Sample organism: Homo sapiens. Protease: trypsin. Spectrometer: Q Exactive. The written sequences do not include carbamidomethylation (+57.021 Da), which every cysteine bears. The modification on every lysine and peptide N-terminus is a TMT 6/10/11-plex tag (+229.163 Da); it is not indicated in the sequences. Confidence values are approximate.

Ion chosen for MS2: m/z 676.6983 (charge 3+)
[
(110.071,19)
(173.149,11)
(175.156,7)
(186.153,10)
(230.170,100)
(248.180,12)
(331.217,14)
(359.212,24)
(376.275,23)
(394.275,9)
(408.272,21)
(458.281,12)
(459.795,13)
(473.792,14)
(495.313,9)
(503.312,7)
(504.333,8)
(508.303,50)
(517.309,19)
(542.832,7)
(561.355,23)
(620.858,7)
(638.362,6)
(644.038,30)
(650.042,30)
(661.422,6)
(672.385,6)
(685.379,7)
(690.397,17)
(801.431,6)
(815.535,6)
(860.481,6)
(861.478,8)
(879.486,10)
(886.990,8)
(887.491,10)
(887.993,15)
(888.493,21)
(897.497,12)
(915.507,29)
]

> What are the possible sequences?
{"EVKMS(+79.97)PQEGQK": "near certain, 99%"}

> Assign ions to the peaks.
  230.170 whole tag
  331.217 a1
  359.212 b1
  376.275 y1
  408.272 b3²⁺
  458.281 b2
  473.792 b4²⁺
  504.333 y2
  508.303 b5-H3PO4²⁺
  561.355 y3
  620.858 b7-H3PO4²⁺
  644.038 precursor-H3PO4³⁺
  672.385 y4-H2O
  685.379 b8-H3PO4²⁺
  690.397 y4
  801.431 y5-NH3
  815.535 b3
  897.497 y6-H2O
  915.507 y6